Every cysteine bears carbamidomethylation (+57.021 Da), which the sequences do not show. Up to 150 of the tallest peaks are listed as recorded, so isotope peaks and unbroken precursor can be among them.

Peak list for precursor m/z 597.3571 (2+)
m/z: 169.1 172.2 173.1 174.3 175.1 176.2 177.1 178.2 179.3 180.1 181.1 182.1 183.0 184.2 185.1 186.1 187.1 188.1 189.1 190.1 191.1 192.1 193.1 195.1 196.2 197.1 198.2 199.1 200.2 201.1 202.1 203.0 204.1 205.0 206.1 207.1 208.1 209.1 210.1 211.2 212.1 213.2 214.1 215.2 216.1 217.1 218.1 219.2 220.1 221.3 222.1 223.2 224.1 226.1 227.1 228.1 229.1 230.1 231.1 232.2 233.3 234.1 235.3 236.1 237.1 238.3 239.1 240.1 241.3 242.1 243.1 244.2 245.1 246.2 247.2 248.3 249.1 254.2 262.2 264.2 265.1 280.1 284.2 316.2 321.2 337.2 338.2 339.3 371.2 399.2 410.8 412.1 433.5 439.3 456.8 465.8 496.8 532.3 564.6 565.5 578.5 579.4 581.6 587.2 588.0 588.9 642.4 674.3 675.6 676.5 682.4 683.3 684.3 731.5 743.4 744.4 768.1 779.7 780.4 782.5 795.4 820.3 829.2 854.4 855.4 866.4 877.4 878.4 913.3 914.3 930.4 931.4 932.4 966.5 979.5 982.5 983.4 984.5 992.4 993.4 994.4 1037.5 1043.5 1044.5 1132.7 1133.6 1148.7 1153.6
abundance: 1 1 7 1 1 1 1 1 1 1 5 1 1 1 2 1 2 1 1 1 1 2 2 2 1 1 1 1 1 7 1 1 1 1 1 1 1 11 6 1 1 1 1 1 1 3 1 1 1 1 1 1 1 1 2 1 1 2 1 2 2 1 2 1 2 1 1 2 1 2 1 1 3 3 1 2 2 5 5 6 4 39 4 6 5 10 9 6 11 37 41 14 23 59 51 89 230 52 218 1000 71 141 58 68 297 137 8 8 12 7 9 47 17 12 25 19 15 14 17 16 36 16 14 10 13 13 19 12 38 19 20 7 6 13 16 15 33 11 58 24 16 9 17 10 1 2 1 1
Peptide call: R[Label:13C(6)]VHPVSTM[Oxidation]IK[Label:2H(4)]
Match probability: 95%
Modified residues: a heavy SILAC label on R1, oxidation on M8 and a SILAC label on K10; Chemical formula: C45[13C]6H86[2H]4N16O14S; Calculated mass: 1192.6995 Da; Intensity explained: 15%; Backbone bonds with an ion: 2 of 9; From protein: L-lactate dehydrogenase A chain (LDHA, P00338); Position in protein: 269-278; Species: Homo sapiens; Measured neutral mass: 1192.700 Da
Identified fragments: 399.2 (b3) | 465.8 (b8^2) | 588.0 (precursor-H2O^2) | 795.4 (y7) | 913.3 (b8-NH3) | 914.3 (b8-NH3+i)

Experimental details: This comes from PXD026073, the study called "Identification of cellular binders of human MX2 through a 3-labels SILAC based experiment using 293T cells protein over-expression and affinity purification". Biological source: Homo sapiens. Conditions of this sample: strain: 293T; material: cell lysate; extract: streptavidin affinity purification. The peptides come from proteins digested with trypsin. Data were collected on LTQ Orbitrap Velos. The fragment scans are low resolution (about ±0.5 m/z).